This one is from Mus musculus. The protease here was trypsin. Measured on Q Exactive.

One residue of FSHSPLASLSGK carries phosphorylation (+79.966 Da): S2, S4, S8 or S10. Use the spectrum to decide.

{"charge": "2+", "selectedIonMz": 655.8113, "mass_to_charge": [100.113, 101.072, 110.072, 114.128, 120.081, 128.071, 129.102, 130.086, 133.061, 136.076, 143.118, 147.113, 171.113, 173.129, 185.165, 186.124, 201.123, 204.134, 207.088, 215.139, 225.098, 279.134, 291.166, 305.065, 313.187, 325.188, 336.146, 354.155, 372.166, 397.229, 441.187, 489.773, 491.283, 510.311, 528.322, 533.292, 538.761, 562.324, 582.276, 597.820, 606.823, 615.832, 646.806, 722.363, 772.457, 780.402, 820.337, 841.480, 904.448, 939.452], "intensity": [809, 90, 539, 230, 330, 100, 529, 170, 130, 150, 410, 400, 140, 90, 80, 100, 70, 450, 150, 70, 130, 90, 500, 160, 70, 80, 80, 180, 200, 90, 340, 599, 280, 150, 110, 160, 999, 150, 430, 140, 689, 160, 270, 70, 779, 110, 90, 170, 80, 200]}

It is S4, and not S2, that fits b3 at 372.166, y10²⁺ at 538.761 and y9 at 939.452. When tested against y5 at 491.283, y6 at 562.324 and y8 at 772.457, the placement at S4 holds and the placement at S8 does not. ion(s): y3 at 291.166, y5 at 491.283 and y8 at 772.457 | fits: S4 | does not fit: S10. The site is S4, and the peptide is written FSHS(+79.97)PLASLSGK.

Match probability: 99%
Peak labels:
147.113 → y1
204.134 → y2
291.166 → y3
491.283 → y5
562.324 → y6
772.457 → y8
939.452 → y9
538.761 → y10²⁺
582.276 → y11²⁺
372.166 → b3
820.337 → b7
129.102 → y1-H2O
130.086 → y1-NH3
186.124 → y2-H2O
841.480 → y9-H3PO4
489.773 → y10-H3PO4²⁺
533.292 → y11-H3PO4²⁺
354.155 → b3-H2O
441.187 → b4-H3PO4
722.363 → b7-H3PO4
606.823 → precursor-H3PO4²⁺
646.806 → precursor-H2O²⁺
173.129 → int SL-CO
201.123 → int SL
207.088 → int SH-H2O
225.098 → int SH
305.065 → int HS(+79.97)
110.072 → imm H
120.081 → imm F